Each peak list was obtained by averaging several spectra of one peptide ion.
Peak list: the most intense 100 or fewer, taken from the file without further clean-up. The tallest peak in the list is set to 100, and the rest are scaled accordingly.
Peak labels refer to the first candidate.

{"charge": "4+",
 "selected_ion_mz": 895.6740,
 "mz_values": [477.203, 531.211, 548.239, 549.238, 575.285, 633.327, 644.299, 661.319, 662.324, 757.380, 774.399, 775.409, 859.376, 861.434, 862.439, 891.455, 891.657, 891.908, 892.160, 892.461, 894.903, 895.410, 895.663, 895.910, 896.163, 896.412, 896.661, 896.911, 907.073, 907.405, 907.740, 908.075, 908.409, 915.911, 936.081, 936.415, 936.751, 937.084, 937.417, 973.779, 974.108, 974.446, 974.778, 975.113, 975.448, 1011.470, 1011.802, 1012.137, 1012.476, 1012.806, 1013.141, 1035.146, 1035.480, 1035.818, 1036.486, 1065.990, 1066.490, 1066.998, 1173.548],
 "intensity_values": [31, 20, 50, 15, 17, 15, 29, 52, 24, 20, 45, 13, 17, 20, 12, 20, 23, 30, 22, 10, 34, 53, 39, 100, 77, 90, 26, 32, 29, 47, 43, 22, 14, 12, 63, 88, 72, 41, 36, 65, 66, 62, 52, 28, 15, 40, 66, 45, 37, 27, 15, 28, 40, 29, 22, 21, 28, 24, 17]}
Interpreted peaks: 891.46 = y8, 1065.99 = y18++, 907.07 = y25+++, 936.08 = y26+++ +S, 973.78 = y27+++ +L, 1011.47 = y28+++ +L, 477.20 = b4, 548.24 = b5 +A, 661.32 = b6 +L, 774.40 = b7 +L, 861.43 = b8 +S, 1035.15 = b29+++, 531.21 = b5-NH3, 644.30 = b6-NH3, 757.38 = b7-NH3, 633.33 = a6, 895.66 = precursor++++, 549.24 = b5 13C, 662.32 = b6 13C, 775.41 = b7 13C, 862.44 = b8 13C, 895.91 = precursor++++ 13C, 896.16 = precursor++++ 13C2, 896.41 = precursor++++ 13C3, 907.41 = y25+++ 13C, 907.74 = y25+++ 13C2, 908.08 = y25+++ 13C3, 936.42 = y26+++ 13C, 936.75 = y26+++ 13C2, 937.08 = y26+++ 13C3, 974.11 = y27+++ 13C, 974.45 = y27+++ 13C2, 974.78 = y27+++ 13C3, 1011.80 = y28+++ 13C, 1012.14 = y28+++ 13C2, 1012.48 = y28+++ 13C3, 1035.48 = b29+++ 13C, 1035.82 = b29+++ 13C2, 1066.49 = y18++ 13C, 1067.00 = y18++ 13C2
Peptide: YANQALLSGC[+57.0215]SAGGVSTILHC[+57.0215]DEFHGLFPSNTR
Estimated probability: 0.90
Close rivals: none found
Elemental formula: C154H235N45O50S2 | Theoretical neutral mass: 3578.6671 Da | Order not fixed by the main ion series: Y1-Q4, G9-V15, S16-H25, G26-P29, S30-R33

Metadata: Origin (species): Zea mays. Method used for fragmentation: CID.